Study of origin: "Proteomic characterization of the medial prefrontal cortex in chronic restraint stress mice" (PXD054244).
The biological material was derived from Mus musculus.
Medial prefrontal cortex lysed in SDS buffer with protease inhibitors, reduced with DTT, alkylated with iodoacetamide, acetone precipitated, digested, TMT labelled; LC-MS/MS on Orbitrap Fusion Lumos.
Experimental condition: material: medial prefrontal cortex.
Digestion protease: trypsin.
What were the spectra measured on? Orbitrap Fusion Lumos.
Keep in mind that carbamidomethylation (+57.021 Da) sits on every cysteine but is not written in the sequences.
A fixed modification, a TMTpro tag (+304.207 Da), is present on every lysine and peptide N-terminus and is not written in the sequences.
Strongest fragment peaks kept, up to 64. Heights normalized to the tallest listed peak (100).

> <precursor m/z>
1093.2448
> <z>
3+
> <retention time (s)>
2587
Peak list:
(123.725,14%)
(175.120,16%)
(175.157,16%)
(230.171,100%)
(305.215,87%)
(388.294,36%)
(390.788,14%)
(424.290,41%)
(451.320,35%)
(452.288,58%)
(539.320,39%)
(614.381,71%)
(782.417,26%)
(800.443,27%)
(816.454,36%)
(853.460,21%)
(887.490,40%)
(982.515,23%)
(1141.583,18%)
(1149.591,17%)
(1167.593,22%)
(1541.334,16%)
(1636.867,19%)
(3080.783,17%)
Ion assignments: 305.215 [tag ion], 614.381 [y2], 452.288 [b1], 424.290 [a1], 887.490 [y5], 539.320 [b2], 816.454 [y4], 451.320 [y1], 800.443 [b9^2], 782.417 [b4], 982.515 [b6], 1167.593 [b8], 853.460 [b5], 1149.591 [b8-H2O]
ID: FSWGAEGQKPGFGYGGRASDYK
Chance of being right: 0.99
Bonds covered: 11 of 21
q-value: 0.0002
Precursor neutral mass: 3276.713 Da
Order not shown by the fragments: W3-G4, G7-Q8, P10-R17, S19-D20